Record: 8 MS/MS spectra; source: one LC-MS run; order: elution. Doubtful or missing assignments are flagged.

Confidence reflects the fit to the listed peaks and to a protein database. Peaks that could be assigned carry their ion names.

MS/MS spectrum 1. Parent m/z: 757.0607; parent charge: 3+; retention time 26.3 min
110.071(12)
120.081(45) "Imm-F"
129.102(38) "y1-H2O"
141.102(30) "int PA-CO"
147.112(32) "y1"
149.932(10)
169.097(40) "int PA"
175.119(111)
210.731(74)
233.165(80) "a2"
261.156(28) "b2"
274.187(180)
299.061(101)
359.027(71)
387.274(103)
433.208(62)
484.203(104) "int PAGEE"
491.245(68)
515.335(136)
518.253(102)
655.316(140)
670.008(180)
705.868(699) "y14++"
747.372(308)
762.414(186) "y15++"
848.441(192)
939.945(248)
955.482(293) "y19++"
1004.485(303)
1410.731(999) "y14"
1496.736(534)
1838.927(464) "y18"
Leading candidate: FIPAGEELPAESRPVAAQEAGK selected as M+2
Confidence: probable
Alternative assignments: nothing close
Bond coverage: 6 of 21
Taxon: Chlamydomonas reinhardtii
Measured neutral mass: 2268.160 Da (M+2 peak)

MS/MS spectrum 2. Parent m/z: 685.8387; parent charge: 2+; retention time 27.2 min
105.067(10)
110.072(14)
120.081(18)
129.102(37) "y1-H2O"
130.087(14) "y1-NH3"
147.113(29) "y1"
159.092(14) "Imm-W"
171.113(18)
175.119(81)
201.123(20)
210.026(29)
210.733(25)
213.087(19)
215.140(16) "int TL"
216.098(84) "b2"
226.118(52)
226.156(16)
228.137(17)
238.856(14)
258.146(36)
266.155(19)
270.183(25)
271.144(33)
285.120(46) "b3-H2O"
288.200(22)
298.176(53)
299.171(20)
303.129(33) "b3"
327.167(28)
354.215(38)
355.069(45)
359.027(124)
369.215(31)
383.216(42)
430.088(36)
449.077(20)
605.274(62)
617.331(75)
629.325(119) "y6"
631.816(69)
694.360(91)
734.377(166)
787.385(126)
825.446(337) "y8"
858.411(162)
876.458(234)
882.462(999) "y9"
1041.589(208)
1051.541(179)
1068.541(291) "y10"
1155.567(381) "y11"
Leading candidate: SQSWGPVGD[Dehydrated]NTLK
Confidence: likely
Alternative assignments: SQSWGPVGDNT[Dehydrated]LK - unlikely
These differ only in where the modification sits.
Measured neutral mass: 1369.663 Da

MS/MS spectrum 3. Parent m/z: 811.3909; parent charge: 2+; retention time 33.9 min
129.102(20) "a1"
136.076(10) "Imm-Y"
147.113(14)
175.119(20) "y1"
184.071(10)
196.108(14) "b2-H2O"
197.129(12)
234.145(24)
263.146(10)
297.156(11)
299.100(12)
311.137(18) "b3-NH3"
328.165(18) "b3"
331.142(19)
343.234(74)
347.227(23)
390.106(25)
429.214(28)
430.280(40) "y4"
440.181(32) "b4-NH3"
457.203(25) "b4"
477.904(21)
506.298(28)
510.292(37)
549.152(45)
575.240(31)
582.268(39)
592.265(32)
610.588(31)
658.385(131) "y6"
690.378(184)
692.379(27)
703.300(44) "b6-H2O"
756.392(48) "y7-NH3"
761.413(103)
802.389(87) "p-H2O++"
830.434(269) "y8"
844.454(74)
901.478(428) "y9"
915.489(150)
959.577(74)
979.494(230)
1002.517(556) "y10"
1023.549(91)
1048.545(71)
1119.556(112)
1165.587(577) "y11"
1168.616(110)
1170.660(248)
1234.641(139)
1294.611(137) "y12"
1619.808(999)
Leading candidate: [Formyl]-KGNEYTAGDVEAALR
Confidence: likely
Alternative assignments: K[Formyl]GNEYTAGDVEAALR - unlikely
These differ only in where the modification sits.
Measured neutral mass: 1620.767 Da

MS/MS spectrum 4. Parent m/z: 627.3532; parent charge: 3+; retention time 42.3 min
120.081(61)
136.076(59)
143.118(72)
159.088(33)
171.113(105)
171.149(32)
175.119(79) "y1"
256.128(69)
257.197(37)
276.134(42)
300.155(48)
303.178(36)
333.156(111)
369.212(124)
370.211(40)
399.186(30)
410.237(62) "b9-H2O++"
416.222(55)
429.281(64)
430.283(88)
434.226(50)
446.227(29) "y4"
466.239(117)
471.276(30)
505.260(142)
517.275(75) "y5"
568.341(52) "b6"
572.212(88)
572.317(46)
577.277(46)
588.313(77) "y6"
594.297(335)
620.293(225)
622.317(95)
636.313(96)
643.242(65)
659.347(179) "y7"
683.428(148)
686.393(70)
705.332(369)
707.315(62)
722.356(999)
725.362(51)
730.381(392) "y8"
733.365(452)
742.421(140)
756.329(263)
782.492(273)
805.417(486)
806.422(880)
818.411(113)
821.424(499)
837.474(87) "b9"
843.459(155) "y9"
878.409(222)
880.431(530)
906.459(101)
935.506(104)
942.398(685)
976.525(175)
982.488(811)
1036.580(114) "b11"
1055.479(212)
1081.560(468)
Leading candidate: KAAVPTPTAAQLAAAAAEAR selected as M+1
Confidence: likely
Alternative assignments: nothing close
Measured neutral mass: 1879.038 Da (M+1 peak)

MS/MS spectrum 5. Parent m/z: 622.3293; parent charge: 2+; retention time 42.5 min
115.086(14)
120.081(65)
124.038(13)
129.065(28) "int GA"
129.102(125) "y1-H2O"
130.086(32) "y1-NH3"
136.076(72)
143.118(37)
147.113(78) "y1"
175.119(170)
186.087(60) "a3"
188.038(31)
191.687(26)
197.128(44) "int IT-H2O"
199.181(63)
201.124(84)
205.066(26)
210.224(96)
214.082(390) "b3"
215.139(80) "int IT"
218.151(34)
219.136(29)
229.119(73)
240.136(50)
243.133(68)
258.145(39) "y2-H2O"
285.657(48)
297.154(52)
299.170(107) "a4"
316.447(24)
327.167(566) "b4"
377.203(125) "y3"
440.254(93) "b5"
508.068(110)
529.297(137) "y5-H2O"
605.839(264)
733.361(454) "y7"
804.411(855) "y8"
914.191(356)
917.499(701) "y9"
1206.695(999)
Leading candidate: [Formyl]-GGALLAEGGITEK
Confidence: probable
Alternative assignments: nothing close
Bond coverage: 6 of 12
Taxon: Chlamydomonas reinhardtii
Measured neutral mass: 1242.644 Da

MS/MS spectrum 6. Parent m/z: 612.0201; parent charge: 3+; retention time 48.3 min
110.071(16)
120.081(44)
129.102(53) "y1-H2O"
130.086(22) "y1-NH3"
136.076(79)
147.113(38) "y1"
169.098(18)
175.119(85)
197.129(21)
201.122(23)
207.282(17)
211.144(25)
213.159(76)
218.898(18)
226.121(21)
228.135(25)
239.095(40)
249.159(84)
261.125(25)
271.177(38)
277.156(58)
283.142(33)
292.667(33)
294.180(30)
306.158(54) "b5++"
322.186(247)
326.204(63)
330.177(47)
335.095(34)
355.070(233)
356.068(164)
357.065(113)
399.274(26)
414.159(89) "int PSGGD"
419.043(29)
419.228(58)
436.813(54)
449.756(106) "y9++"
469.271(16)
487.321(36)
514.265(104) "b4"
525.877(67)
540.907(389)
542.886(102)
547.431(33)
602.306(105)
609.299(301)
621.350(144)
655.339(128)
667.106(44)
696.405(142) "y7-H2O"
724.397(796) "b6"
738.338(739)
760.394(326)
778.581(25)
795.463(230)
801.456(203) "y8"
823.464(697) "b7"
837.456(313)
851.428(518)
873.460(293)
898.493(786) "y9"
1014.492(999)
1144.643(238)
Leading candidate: [Formyl]-RLESPIVLPSGGDLKPK
Confidence: unlikely
Alternative assignments: nothing close
Measured neutral mass: 1833.038 Da

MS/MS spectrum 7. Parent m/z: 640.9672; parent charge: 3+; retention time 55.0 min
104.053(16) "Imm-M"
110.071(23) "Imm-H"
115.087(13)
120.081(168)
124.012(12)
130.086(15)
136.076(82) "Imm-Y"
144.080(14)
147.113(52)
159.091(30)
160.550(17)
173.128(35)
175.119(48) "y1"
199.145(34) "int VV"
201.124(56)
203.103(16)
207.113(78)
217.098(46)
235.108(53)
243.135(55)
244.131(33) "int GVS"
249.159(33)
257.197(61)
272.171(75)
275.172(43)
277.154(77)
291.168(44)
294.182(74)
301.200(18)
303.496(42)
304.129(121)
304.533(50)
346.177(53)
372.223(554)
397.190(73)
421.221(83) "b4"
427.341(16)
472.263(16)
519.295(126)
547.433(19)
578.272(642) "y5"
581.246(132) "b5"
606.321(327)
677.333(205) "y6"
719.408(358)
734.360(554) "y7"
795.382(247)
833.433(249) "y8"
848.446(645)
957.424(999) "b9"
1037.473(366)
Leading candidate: [Formyl]-GVVHC[Carbamidomethyl]VGGYMVGVGVSC[Carbamidomethyl]R
Confidence: unlikely
Alternative assignments: nothing close
Measured neutral mass: 1919.880 Da

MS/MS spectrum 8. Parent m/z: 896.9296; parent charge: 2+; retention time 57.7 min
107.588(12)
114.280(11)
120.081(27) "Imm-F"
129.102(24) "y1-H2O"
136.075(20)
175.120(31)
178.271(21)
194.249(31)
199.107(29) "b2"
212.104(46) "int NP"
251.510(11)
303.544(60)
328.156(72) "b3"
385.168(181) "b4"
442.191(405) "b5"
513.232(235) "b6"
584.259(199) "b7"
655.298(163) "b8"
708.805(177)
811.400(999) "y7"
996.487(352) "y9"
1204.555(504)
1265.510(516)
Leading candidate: [Formyl]-VAEGGAAAAAANPGEFSFK
Confidence: probable
Alternative assignments: nothing close
Bond coverage: 9 of 18
Taxon: Chlamydomonas reinhardtii
Measured neutral mass: 1791.845 Da

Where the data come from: The sample was taken from Chlamydomonas reinhardtii. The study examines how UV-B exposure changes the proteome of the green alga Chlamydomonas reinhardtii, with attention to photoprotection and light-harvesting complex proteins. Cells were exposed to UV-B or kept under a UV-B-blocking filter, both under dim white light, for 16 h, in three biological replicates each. Experimental condition: material: cells, membrane-enriched pellet; treatment: UV-B; time: 16 h; medium: High Salt Medium. The sample was digested using trypsin. Which instrument? Q Exactive HF.